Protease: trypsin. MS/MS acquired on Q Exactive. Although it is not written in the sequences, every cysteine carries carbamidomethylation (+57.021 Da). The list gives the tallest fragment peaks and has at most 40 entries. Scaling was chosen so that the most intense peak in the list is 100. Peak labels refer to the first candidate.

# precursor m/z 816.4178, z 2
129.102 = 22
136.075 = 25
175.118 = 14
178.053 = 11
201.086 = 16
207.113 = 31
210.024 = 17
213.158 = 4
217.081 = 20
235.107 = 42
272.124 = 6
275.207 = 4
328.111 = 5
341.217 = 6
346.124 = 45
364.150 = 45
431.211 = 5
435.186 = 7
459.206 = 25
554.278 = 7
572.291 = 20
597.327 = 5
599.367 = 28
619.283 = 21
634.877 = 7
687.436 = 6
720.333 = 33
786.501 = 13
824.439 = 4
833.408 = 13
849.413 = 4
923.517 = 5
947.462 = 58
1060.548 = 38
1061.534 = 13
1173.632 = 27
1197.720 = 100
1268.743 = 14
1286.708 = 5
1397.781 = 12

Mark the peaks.
mz,ion
175.12,y1
619.28,y5
720.33,y6
833.41,y7
947.46,y8
1060.55,y9
1173.63,y10
1286.71,y11
217.08,b2
346.12,b3
459.21,b4
572.29,b5
328.11,b3-H2O
554.28,b5-H2O
431.21,a4
341.22,internal LIN

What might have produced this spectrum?
1. SEEILINITPMESR, probability 0.99
Probable co-eluting peptide: YAEAPSNIVEALVKK, 2+, precursor 816.45. Ions: b2 235.11, y2 275.21, b3 364.15, b4 435.19, y6 687.44, y7 786.50, y11 1197.72